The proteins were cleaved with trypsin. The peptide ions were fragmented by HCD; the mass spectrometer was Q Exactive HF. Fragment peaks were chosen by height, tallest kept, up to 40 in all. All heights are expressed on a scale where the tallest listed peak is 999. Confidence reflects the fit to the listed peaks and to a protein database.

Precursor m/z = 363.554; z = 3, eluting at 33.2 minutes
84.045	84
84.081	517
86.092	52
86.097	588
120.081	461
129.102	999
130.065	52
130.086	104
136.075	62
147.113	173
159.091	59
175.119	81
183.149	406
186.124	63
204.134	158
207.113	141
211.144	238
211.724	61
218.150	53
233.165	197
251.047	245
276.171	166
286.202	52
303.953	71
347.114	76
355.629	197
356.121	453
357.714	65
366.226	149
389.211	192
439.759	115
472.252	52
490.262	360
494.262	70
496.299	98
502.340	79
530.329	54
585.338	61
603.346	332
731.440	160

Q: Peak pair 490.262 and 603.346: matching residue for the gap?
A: Subtraction gives 113.084, which matches the residue mass of leucine or isoleucine (L/I) (113.084).

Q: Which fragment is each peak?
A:
- y1, 147.113
- y2, 204.134
- y4, 389.211
- y5, 490.262
- y6, 603.346
- y7, 731.440
- y7(2+), 366.226
- y8(2+), 439.759
- y9(2+), 496.299
- b2, 211.144
- y1-18, 129.102
- y1-17, 130.086
- y2-18, 186.124
- y5-18, 472.252
- y6-18, 585.338
- y7-17(2+), 357.714
- a2, 183.149
- internal FK, 276.171
- internal LFKL, 502.340
- imm Q-17, 84.045
- imm K-17, 84.081
- imm L/I, 86.097
- imm F, 120.081

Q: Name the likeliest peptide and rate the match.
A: PLFKLTGQGK
Reliability: near certain